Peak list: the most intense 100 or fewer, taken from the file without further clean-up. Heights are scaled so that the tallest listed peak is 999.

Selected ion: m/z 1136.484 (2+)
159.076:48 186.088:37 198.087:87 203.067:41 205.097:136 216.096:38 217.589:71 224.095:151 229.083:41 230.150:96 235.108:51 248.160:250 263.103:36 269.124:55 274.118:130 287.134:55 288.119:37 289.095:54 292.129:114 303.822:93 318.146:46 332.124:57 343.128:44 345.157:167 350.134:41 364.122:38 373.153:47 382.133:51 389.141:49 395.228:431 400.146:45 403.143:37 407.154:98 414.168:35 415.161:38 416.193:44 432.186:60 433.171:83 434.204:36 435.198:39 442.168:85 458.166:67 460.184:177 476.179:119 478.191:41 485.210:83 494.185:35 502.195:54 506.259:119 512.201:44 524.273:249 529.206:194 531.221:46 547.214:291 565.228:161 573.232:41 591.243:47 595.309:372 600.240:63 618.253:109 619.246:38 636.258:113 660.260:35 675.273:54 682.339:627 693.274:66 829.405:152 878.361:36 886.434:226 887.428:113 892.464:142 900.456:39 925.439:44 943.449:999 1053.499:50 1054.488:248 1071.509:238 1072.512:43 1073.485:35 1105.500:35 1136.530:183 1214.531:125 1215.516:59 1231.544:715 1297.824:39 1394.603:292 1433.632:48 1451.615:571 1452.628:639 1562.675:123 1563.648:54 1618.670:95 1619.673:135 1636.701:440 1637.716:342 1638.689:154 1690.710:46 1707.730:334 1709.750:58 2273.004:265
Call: SDFGSAAGQGYC[Carbamidomethyl]QGGFSAEFTK (confidence 99%)
Molecular formula: C98H138N26O35S
Organism: Mus musculus
Residues the ladder does not order: S1-D2, T21-K22
Annotated peaks: 943.449 = y9; 1231.544 = y11; 1452.628 = y13 M+1; 682.339 = y6; 1451.615 = y13; 1636.701 = y15; 395.228 = y3; 595.309 = y5; 1637.716 = y15 M+1; 1707.730 = y16; 1394.603 = y12; 547.214 = b6-H2O; 248.160 = y2; 524.273 = y4; 1054.488 = y10-NH3; 1071.509 = y10; 886.434 = y8; 565.228 = b6; 829.405 = y7; 205.097 = FG internal; 1619.673 = y15-NH3; 274.118 = FGS-H2O internal; 1214.531 = y11-NH3; 1562.675 = y14-NH3; 506.259 = y4-H2O; 476.179 = b5-H2O; 292.129 = FGS internal; 636.258 = b7; 618.253 = b7-H2O; 407.154 = b4; 230.150 = y2-H2O; 1618.670 = y15-H2O; 198.087 = GSA-H2O internal; 693.274 = b8; 332.124 = b3-H2O; 287.134 = GSAA internal; 289.095 = C[Carbamidomethyl]Q internal; 675.273 = b8-H2O; 235.108 = FS internal; 1053.499 = y10-H2O; 389.141 = b4-H2O; 159.076 = SA internal; 1433.632 = y13-H2O; 1690.710 = y16-NH3; 925.439 = y9-H2O; 1072.512 = y10 M+1; 203.067 = b2; 350.134 = b3; 216.096 = GSA internal; 186.088 = GQ internal; 288.119 = SAE internal; 878.361 = b10; 263.103 = DF internal; 494.185 = b5

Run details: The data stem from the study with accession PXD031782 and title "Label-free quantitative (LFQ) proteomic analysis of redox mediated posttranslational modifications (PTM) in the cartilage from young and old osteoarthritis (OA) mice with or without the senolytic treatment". Organism(s): Mus musculus. Conditions of this sample: strain: C57BL/6; material: knee joint cartilage; health: osteoarthritis (anterior cruciate ligament transection). Proteins were subjected to digestion with trypsin. The peptides were measured on Q Exactive HF.